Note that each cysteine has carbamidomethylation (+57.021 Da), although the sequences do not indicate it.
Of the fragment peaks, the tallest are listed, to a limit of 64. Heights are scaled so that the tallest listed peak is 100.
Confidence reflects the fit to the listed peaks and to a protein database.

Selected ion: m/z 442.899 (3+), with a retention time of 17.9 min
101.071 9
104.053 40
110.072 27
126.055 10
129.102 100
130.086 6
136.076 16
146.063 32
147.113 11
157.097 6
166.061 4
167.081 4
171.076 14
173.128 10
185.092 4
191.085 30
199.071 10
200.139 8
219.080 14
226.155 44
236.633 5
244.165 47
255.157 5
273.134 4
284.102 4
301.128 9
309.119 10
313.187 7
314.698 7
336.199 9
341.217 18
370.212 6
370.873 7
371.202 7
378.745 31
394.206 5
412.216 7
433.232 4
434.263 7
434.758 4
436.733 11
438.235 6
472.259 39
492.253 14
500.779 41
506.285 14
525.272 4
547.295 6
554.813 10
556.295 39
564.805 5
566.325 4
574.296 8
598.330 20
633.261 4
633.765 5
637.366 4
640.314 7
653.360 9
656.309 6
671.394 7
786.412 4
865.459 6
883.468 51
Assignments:
  147.11 y(1) +K
  244.17 y(2) +P
  472.26 y(4) +PM
  236.63 y(4)²⁺
  671.39 y(6) +AK
  336.20 y(6)²⁺
  786.41 y(7) +D
  883.47 y(8) +P
  506.29 y(9)²⁺ +K
  554.81 y(10)²⁺ +P
  370.21 y(10)³⁺
  598.33 y(11)²⁺ +S
  219.08 b(2) +MS
  656.31 b(6)
  129.10 y(1)-H2O
  130.09 y(1)-NH3
  226.16 y(2)-H2O
  865.46 y(8)-H2O
  433.23 y(8)-H2O²⁺
  191.09 a(2)
  313.19 internal SPK
  412.22 internal KPDA
  438.24 internal PKPD
  637.37 internal PKPDAK
  640.31 internal PDAKPM
  104.05 immonium M
Rank 1: MSPKPDAKPMPK (strong, 90%)
PTMs: none; Elemental formula: C58H99N15O16S2; Share of listed intensity explained: 54%; Protein match: Protein piccolo (PCLO, Q9Y6V0); Position in protein: 862-873; Species: Homo sapiens

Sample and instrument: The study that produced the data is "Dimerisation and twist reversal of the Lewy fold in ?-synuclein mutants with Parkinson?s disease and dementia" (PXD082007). This one is from Homo sapiens. Recorded for this sample: material: brain; extract: sarkosyl-insoluble fraction; method: label-free LC-MS/MS, Q Exactive Plus. Digestion was done with trypsin. Fragmentation method: HCD.